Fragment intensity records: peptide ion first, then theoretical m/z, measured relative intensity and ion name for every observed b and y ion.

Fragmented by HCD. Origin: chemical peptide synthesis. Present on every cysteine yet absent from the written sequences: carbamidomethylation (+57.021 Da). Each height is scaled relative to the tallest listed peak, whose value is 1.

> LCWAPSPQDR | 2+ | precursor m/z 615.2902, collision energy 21
274.122 0.59 "b2"
350.175 0.01 "y6++"
460.201 0.23 "b3"
478.733 0.06 "y8++"
515.257 0.05 "y4"
531.238 0.50 "b4"
558.748 0.10 "y9++"
602.289 0.04 "y5"
699.342 1.00 "y6"
715.323 0.02 "b6"
770.379 0.31 "y7"
956.458 0.73 "y8"

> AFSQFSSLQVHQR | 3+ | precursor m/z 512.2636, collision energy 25
175.119 0.02 "y1"
219.113 0.18 "b2"
220.622 0.01 "y3++"
303.178 0.04 "y2"
306.145 0.03 "b3"
334.185 0.01 "y5++"
390.727 0.02 "y6++"
434.243 0.04 "y7++"
440.236 0.08 "y3"
477.759 0.20 "y8++"
539.305 0.05 "y4"
551.294 0.46 "y9++"
581.272 0.01 "b5"
615.323 0.11 "y10++"
658.839 1.00 "y11++"
667.363 0.06 "y5"
732.373 0.05 "y12++"
780.448 0.02 "y6"
867.480 0.04 "y7"
954.512 0.06 "y8"
1101.580 0.06 "y9"

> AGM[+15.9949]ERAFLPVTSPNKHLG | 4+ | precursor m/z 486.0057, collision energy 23
129.066 0.05 "b2"
189.123 0.05 "y2"
276.101 0.01 "b3"
281.126 0.01 "b5++"
316.645 0.02 "b6++"
326.182 0.02 "y3"
333.190 0.08 "y6++"
350.529 0.27 "y10+++"
388.224 0.02 "y11+++"
390.179 0.11 "b7++"
427.230 0.06 "y8++"
446.721 0.16 "b8++"
476.764 0.05 "y9++"
495.247 0.06 "b9++"
512.960 0.02 "y14+++"
525.291 1.00 "y10++"
544.781 0.02 "b10++"
555.974 0.09 "y15+++"
561.245 0.02 "b5"
581.833 0.08 "y11++"
584.966 0.02 "b16+++"
604.986 0.25 "y16+++"
623.993 0.65 "y17+++"
632.282 0.03 "b6"
655.367 0.02 "y12++"
665.373 0.08 "y6"
690.885 0.01 "y13++"
752.405 0.03 "y7"
779.350 0.19 "b7"
853.453 0.07 "y8"
892.435 0.11 "b8"
952.521 0.01 "y9"

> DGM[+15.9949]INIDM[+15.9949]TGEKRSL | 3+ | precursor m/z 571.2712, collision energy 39
132.102 0.24 "y1"
173.056 0.23 "b2"
219.134 0.06 "y2"
320.091 1.00 "b3"
345.201 0.08 "y6++"
375.235 0.29 "y3"
395.725 0.16 "y7++"
469.242 0.22 "y8++"
503.330 0.54 "y4"
526.756 0.43 "y9++"
583.298 0.20 "y10++"
632.373 0.12 "y5"
640.319 0.22 "y11++"
689.394 0.66 "y6"
696.861 0.05 "y12++"
790.442 0.54 "y7"
937.477 0.15 "y8"
1052.504 0.26 "y9"

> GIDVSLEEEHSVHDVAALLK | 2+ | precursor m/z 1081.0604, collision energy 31
147.113 0.19 "y1"
171.113 0.12 "b2"
260.197 0.34 "y2"
286.140 0.55 "b3"
373.281 0.30 "y3"
385.208 0.09 "b4"
444.318 0.23 "y4"
472.240 0.16 "b5"
515.355 0.23 "y5"
585.324 0.04 "b6"
614.424 0.23 "y6"
714.367 0.06 "b7"
716.839 0.15 "b13++"
724.381 0.04 "y13++"
729.451 0.14 "y7"
774.352 0.55 "b14++"
788.902 0.10 "y14++"
823.886 0.41 "b15++"
845.444 0.11 "y15++"
859.405 0.74 "b16++"
866.509 0.30 "y8"
888.960 0.15 "y16++"
894.924 1.00 "b17++"
938.494 0.17 "y17++"
951.466 0.31 "b18++"
965.578 0.08 "y9"
972.452 0.03 "b9"
996.008 0.12 "y18++"
1008.008 0.08 "b19++"
1052.610 0.28 "y10"
1109.511 0.15 "b10"
1189.669 0.25 "y11"
1196.543 0.11 "b11"
1295.611 0.08 "b12"
1318.711 0.17 "y12"
1432.670 0.05 "b13"
1447.754 0.19 "y13"
1547.697 0.13 "b14"
1576.797 0.19 "y14"
1646.766 0.09 "b15"
1689.881 0.04 "y15"
1717.803 0.07 "b16"
1776.913 0.12 "y16"
1788.840 0.08 "b17"
1901.924 0.06 "b18"

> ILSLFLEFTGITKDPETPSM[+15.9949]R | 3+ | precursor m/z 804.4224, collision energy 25
175.119 0.01 "y1"
227.175 0.46 "b2"
304.147 0.01 "y5++"
314.207 0.21 "b3"
417.195 0.10 "y7++"
427.292 0.05 "b4"
474.708 0.01 "y8++"
506.239 0.08 "y4"
538.756 0.04 "y9++"
574.360 0.09 "b5"
589.280 0.06 "y10++"
607.287 0.06 "y5"
645.822 0.03 "y11++"
674.332 0.11 "y12++"
687.444 0.03 "b6"
724.856 0.09 "y13++"
736.329 0.02 "y6"
789.943 0.03 "b14++"
798.390 0.31 "y14++"
816.487 0.02 "b7"
833.382 0.25 "y7"
862.912 0.32 "y15++"
919.454 0.42 "y16++"
948.409 0.07 "y8"
963.555 0.01 "b8"
992.988 0.53 "y17++"
1049.530 0.15 "y18++"
1064.603 0.01 "b9"
1076.504 0.02 "y9"
1093.046 1.00 "y19++"
1121.624 0.01 "b10"
1149.588 0.09 "y20++"
1177.552 0.03 "y10"
1234.708 0.01 "b11"
1347.657 0.01 "y12"
1578.878 0.02 "b14"

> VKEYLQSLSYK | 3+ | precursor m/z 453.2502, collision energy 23
147.113 0.08 "y1"
228.171 0.06 "b2"
255.650 0.04 "y4++"
260.642 0.01 "b4++"
299.166 0.08 "y5++"
310.176 0.08 "y2"
317.184 0.12 "b5++"
357.213 0.03 "b3"
363.195 0.11 "y6++"
381.213 0.21 "b6++"
397.208 0.40 "y3"
419.737 0.03 "y7++"
424.729 0.07 "b7++"
510.292 0.23 "y4"
520.277 0.21 "b4"
565.790 0.02 "y9++"
597.324 1.00 "y5"
629.838 0.26 "y10++"
633.361 0.20 "b5"
725.383 0.21 "y6"
761.419 0.05 "b6"
848.451 0.04 "b7"

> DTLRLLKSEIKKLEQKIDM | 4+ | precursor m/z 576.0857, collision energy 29
150.058 1.00 "y1"
217.082 0.16 "b2"
265.085 0.29 "y2"
420.769 0.06 "b7++"
438.728 0.07 "y7++"
464.285 0.15 "b8++"
475.964 0.36 "b12+++"
486.267 0.08 "b4"
487.938 0.55 "y12+++"
502.776 0.16 "y8++"
513.659 0.24 "b13+++"
528.806 0.14 "b9++"
530.636 0.12 "y13+++"
556.673 0.16 "b14+++"
599.351 0.27 "b5"
599.359 0.27 "b15+++"
623.365 0.22 "y10++"
634.323 0.14 "y5"
642.058 0.35 "b16+++"
649.396 0.18 "b11++"
679.753 0.80 "b17+++"
687.887 0.21 "y11++"
695.754 0.25 "y17+++"
712.435 0.59 "b6"
713.443 0.33 "b12++"
718.095 0.84 "b18+++"
731.403 0.97 "y12++"
763.365 0.14 "y6"
795.450 0.36 "y13++"
840.530 0.25 "b7"
876.450 0.11 "y7"

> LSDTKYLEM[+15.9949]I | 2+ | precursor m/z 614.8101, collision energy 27
132.102 0.19 "y1"
201.123 0.79 "b2"
279.137 0.76 "y2"
316.150 0.14 "b3"
408.180 0.19 "y3"
417.198 0.19 "b4"
475.745 0.15 "b8++"
521.264 0.06 "y4"
545.293 0.13 "b5"
549.263 0.44 "b9++"
558.268 0.03 "y9++"
684.327 0.14 "y5"
708.356 0.29 "b6"
812.422 0.22 "y6"
821.440 0.41 "b7"
913.470 0.36 "y7"
950.483 0.88 "b8"
1028.497 1.00 "y8"
1097.518 0.59 "b9"
1115.529 0.99 "y9"

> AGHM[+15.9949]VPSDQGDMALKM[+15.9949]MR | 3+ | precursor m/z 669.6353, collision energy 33
175.119 0.45 "y1"
266.125 0.74 "b3"
383.209 0.08 "y6++"
413.160 0.65 "b4"
448.729 0.25 "y7++"
453.195 0.16 "y3"
512.229 0.62 "b5"
581.290 0.35 "y4"
694.374 0.26 "y5"
748.339 1.00 "y13++"
765.411 0.32 "y6"
797.873 0.37 "y14++"
896.451 0.12 "y7"
1068.500 0.13 "y9"